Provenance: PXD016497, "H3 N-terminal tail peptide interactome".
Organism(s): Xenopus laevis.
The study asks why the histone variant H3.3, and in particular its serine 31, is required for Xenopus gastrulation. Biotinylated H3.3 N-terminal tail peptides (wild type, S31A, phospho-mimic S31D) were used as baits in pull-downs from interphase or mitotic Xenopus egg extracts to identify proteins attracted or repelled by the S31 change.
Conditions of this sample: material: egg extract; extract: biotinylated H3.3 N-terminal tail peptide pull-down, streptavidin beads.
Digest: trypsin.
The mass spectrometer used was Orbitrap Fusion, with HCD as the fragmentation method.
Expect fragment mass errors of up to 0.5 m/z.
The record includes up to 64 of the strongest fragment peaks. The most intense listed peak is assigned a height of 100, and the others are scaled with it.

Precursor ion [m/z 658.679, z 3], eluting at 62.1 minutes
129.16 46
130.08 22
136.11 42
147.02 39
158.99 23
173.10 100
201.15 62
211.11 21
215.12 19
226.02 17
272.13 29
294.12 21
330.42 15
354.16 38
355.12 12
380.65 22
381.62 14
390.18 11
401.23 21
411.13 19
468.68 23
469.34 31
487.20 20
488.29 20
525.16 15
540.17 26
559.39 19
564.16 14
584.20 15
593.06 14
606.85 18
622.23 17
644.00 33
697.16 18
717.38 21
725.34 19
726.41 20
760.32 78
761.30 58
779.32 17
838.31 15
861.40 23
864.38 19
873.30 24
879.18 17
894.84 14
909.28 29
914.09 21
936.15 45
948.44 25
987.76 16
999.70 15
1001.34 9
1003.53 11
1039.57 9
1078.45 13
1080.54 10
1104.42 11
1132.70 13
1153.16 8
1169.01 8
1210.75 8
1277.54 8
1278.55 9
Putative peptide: SLASQPLAEESTPQQIFK, probability 0.99
Modified residues: none; Formula: C87H140N22O30; Calculated mass: 1973.0106 Da; Bond coverage: 10 of 17; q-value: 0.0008
Interpreted peaks:
129.16,y1-H2O
147.02,y1
173.10,a2
201.15,b2
272.13,b3
294.12,y2
380.65,y6 2+
390.18,y3-NH3
487.20,b5
584.20,b6
760.32,y6
861.40,y7
948.44,y8
1277.54,y11